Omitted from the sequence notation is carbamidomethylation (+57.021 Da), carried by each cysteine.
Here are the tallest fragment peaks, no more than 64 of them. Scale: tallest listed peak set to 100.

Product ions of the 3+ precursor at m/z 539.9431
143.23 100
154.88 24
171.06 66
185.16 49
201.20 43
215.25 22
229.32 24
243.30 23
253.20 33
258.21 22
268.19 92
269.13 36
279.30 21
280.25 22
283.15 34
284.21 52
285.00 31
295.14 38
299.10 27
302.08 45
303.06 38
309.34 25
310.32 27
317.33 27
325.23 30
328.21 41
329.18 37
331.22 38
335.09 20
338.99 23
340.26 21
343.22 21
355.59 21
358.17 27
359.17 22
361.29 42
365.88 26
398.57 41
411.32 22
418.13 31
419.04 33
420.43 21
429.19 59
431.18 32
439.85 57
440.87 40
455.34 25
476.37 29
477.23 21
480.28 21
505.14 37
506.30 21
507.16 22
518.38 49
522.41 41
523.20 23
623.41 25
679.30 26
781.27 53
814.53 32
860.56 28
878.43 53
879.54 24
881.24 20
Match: AVLVDLEPGTM(ox)DSVR, strong
Mods: oxidation on M11
Molecular formula: C68H116N18O25S
Calculated monoisotopic mass: 1616.8080 Da
Precursor error: -0.3 ppm
Intensity explained: 25%
Fragment ions: 143.23 -> a2, 171.06 -> b2, 284.21 -> b3, 343.22 -> y3-H2O, 361.29 -> y3, 439.85 -> y8 2+, 476.37 -> y4, 480.28 -> b5-H2O, 623.41 -> y5, 781.27 -> y7, 878.43 -> y8, 879.54 -> y8 isotope

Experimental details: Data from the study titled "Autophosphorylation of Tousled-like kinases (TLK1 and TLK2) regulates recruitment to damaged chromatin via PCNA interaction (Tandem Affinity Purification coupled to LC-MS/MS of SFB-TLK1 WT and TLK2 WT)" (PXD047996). Species sampled: Homo sapiens. Sample details: strain: HEK293T; material: cell lysate, soluble fraction; genotype: overexpression of SFB-tagged TLK2 wild type; treatment: bait SFB-TLK2; time: 24 hours after transfection; medium: DMEM with 10% fetal bovine serum; extract: tandem affinity purification (streptavidin, S-protein). The instrument in this experiment was Orbitrap Fusion. Expect fragment mass errors of up to 0.5 m/z.